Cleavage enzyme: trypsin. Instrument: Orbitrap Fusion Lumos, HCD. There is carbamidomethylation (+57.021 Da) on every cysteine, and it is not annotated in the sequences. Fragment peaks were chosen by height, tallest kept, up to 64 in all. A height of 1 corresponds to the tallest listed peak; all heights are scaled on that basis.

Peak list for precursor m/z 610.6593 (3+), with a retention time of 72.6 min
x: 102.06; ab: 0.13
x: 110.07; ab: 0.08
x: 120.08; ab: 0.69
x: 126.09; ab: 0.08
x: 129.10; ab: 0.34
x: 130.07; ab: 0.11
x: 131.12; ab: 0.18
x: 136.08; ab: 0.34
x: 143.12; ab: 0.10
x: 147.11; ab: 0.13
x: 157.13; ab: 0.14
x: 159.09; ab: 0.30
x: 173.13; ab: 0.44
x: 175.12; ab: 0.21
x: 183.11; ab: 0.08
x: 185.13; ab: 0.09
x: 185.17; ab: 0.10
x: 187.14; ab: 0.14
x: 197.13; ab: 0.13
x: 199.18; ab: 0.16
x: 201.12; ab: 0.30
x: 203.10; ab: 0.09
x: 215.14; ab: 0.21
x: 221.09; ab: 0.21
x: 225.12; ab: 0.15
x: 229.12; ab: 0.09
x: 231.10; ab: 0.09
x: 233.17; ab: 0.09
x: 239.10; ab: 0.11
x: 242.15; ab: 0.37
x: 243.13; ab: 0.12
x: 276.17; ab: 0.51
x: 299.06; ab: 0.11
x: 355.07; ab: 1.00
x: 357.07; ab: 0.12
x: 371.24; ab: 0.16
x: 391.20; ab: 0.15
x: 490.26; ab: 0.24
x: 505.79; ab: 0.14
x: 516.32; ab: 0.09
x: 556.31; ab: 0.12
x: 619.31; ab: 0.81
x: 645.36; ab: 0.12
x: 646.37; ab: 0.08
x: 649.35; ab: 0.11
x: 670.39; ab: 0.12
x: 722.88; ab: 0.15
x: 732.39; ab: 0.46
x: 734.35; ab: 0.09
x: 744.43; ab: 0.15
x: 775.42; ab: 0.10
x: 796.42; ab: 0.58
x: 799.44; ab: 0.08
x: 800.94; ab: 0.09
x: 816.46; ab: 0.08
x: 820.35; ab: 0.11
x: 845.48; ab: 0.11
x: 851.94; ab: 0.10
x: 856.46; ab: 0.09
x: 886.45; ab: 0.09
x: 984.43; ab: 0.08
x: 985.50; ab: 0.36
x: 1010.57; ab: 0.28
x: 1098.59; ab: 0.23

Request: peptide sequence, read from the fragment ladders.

From precursor m/z 610.6593 and charge 3+, the neutral mass comes to 1828.956 Da.

Start at 19.018 (water plus a proton) and follow the y series from the C-terminus:
y1 175.12: +156.10 = R
y2 276.17: +101.05 = T
y3 391.20: +115.03 = D
y4 490.26: +99.06 = V
y5 619.31: +129.05 = E
y6 732.39: +113.08 = L/I
y7 845.48: +113.09 = L/I
What remains between the final y ion and the whole peptide (MH+)? 984.48 = an unresolved gap

The b-ion series, read from the N-terminus, with a start of 1.007 (one proton):
b2 197.13: +196.12 = a gap consistent with P + V
b 670.39: +473.26 = an unresolved gap
b 799.44: +129.05 = E
b 856.46: +57.02 = G
b 985.50: +129.04 = E
b 1098.59: +113.09 = L/I

So far the sequence reads <gap 196.12><gap 473.26>EGELLEVDTR, with masses in place of the unread parts. L = Leu or Ile.

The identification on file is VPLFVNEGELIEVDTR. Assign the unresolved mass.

- VP: calculated 196.121, observed 196.12
- LFVN: calculated 473.264, observed 473.26
Total: 1828.957 Da calculated, 1828.956 Da from the precursor.

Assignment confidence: confident
Ions assigned: 619.31 y5 | 120.08 F immonium | 276.17 y2 | 732.39 y6 | 985.50 b9 | 490.26 y4 | 1098.59 b10 | 175.12 y1 | 391.20 y3 | 102.06 E immonium | 197.13 b2 | 670.39 b6 | 845.48 y7 | 856.46 b8 | 799.44 b7